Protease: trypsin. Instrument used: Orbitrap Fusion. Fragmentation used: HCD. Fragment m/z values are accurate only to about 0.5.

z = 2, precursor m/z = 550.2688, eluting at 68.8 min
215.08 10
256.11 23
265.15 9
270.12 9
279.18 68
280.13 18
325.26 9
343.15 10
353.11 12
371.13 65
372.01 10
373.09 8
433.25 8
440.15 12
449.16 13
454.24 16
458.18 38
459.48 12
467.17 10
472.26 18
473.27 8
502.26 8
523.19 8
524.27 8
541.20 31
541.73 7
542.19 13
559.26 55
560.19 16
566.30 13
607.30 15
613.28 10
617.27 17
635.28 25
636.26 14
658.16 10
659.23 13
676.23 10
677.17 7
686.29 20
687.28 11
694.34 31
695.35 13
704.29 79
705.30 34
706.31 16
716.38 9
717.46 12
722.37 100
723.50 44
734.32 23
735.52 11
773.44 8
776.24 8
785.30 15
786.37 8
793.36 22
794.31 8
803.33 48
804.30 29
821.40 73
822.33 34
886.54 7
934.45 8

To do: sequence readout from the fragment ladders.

The precursor at m/z 550.2688 with charge 2+ has a neutral mass of 1098.523 Da.

From a start of one proton (1.007), the b ions read from the N-terminal end:
b ion 256.11: +255.10 = a gap consistent with R + V
b ion 343.15: +87.04 = S
b ion 458.18: +115.03 = D
b ion 559.26: +101.08 = T
b ion 722.37: +163.11 = Y
b ion 821.40: +99.03 = V
b ion 934.45: +113.05 = L/I
Delta mass, final b ion to full peptide (MH+ minus water): 147.07 = F

Putting the steps together: (255.10 Da)SDTYVLF. This is not a full sequence. Each L may be isoleucine.

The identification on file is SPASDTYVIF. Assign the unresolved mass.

255.10: SPA, 255.122 by calculation
Calculated mass 1098.523 Da; observed 1098.523 Da.

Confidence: very strong, 99%
Ions assigned: 722.37 = b7, 704.29 = b7-H2O, 821.40 = b8, 279.18 = y2, 559.26 = b6, 803.33 = b8-H2O, 723.50 = b7 iso1, 458.18 = b5, 705.30 = b7-H2O iso1, 822.33 = b8 iso1, 804.30 = b8-H2O iso1, 256.11 = b3, 793.36 = a8, 560.19 = b6 iso1, 440.15 = b5-H2O, 343.15 = b4, 934.45 = b9, 524.27 = y4-NH3, 523.19 = y4-H2O